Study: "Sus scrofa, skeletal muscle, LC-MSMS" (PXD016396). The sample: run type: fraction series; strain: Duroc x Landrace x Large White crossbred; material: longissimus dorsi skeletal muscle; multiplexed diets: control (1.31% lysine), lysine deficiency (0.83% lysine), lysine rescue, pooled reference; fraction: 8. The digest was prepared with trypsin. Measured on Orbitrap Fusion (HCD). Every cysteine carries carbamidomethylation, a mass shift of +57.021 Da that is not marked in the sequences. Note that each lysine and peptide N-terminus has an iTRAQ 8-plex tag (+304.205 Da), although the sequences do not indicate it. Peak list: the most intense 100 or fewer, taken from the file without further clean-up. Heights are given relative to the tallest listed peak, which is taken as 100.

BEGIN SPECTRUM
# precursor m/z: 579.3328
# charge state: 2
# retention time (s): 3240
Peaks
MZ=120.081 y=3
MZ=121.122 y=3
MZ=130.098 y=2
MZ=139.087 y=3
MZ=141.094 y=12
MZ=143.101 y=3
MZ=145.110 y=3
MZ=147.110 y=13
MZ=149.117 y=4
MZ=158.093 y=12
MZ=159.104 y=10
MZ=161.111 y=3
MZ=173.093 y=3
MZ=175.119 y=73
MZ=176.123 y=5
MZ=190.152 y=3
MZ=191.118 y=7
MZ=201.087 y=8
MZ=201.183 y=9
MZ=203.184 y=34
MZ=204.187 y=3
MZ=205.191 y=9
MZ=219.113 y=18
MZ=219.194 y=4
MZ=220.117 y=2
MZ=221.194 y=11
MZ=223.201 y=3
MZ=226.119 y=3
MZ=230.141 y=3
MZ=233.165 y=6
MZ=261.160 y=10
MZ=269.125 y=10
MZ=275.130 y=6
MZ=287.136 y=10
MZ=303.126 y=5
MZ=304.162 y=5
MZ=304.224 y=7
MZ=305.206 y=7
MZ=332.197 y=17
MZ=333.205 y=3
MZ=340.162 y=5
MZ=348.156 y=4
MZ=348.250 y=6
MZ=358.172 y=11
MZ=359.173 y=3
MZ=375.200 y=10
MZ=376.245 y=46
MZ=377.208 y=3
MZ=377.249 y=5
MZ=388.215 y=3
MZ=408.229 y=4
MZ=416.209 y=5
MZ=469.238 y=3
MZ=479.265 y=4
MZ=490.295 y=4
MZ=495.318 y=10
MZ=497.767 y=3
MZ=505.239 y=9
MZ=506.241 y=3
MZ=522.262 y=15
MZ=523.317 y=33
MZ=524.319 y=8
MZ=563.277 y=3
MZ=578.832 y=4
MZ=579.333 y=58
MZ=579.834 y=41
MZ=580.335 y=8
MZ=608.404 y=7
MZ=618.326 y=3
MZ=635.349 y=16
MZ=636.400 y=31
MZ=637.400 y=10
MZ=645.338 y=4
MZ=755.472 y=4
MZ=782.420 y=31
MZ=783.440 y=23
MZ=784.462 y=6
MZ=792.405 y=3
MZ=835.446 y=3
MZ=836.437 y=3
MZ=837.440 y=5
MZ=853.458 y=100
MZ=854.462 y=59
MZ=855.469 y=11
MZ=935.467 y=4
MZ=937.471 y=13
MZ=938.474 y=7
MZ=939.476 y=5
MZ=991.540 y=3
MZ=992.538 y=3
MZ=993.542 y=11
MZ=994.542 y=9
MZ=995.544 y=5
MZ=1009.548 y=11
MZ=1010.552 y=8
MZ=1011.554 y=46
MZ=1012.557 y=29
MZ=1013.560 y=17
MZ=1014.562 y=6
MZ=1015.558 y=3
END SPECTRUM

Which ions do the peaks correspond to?
y1 +R	175.12
y2 +E	304.16
y3 +A	375.20
y4 +F	522.26
y5 +L	635.35
y6 +F	782.42
b1 +A	376.25
b2 +F	523.32
b3 +L	636.40
y1-17	158.09
y2-17	287.14
y3-17	358.17
y4-17	505.24
y5-17	618.33
a1	348.25
a2	495.32
a3	608.40
precursor^2+	579.33
int LFA	332.20
int FAE	348.16
int FLF	408.23
int FLFA	479.27
reporter ion	121.12
y1 13C	176.12
y3-17 13C	359.17
b1 13C	377.25
y4-17 13C	506.24
b2 13C	524.32
precursor^2+ 13C	579.83
precursor^2+ 13C2	580.34
b3 13C	637.40

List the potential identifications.
AFLFAER
Estimated probability: 0.99
Lower-ranked matches: n/a

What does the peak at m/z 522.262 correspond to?
m/z: 522.262 | Ion: y4 | Description: the last 4 residues (FAER), charge 1+